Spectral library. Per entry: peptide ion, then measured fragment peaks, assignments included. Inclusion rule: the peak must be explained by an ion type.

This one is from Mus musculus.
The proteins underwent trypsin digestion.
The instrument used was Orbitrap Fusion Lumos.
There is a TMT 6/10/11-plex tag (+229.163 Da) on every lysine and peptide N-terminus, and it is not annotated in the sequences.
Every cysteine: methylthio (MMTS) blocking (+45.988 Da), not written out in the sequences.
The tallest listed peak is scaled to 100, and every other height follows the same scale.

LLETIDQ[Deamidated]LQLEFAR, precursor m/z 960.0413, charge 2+
102.055:6% <immonium E>
120.081:21% <immonium F>
175.119:27% <y_1>
197.128:6% <internal-TI-H2O>
201.123:6% <internal-ID-CO>
215.139:7% <internal-TI>
229.118:7% <internal-ID>
230.170:100% <cleaved tag>
242.150:6% <internal-LQ>
243.134:6% <internal-LE>
245.077:11% <internal-DQ[Deamidated]>
315.259:26% <a_1>
343.254:58% <b_1>
358.161:4% <internal-IDQ[Deamidated]>
393.225:16% <y_3>
456.339:20% <b_2>
557.387:5% <a_3>
585.381:28% <b_3>
686.429:16% <b_4>
763.410:4% <y_6>
799.513:10% <b_5>
876.492:11% <y_7>
914.540:20% <b_6>
951.534:15% <precursor-NH3 2+>
1005.536:28% <y_8>
1006.539:31% <y_8 13C>
1043.582:16% <b_7>
1044.585:21% <b_7 13C>
1120.561:6% <y_9>
1156.665:7% <b_8>
1284.718:4% <b_9>
1285.731:6% <b_9 13C>
1334.692:7% <y_11>
1576.822:6% <y_13>
Chance of being right: 99%

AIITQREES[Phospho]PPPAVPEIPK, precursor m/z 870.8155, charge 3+
199.107:5% <internal-PE-CO>
227.102:17% <internal-PE>
230.170:24% <cleaved tag>
241.082:9% <internal-EE-H2O>
259.092:7% <internal-EE>
273.212:5% <a_1>
301.207:12% <b_1>
340.187:5% <internal-PEI>
365.218:8% <internal-PPAV>
376.276:9% <y_1>
414.291:12% <b_2>
456.795:5% <b_6 2+>
462.271:14% <internal-PPPAV>
473.328:100% <y_2>
521.316:6% <b_7 2+>
527.375:10% <b_3>
585.837:12% <b_8 2+>
586.412:13% <y_3>
588.863:9% <y_9 2+>
620.348:91% <b_9-H3PO4 2+>
628.423:5% <b_4>
637.389:6% <y_10 2+>
668.874:14% <b_10-H3PO4 2+>
717.401:8% <b_11-H3PO4 2+>
717.902:8% <b_11-H3PO4 2+ 13C>
756.481:4% <b_5>
801.446:24% <b_13-H3PO4 2+>
812.507:70% <y_5>
838.155:23% <precursor-H3PO4 3+>
850.980:17% <b_14-H3PO4 2+>
851.480:25% <b_14-H3PO4 2+ 13C>
911.575:5% <y_6>
964.028:5% <b_16-H3PO4 2+>
1079.664:9% <y_8>
1176.718:7% <y_9>
1239.687:22% <b_9-H3PO4>
1273.769:11% <y_10>
Chance of being right: 99%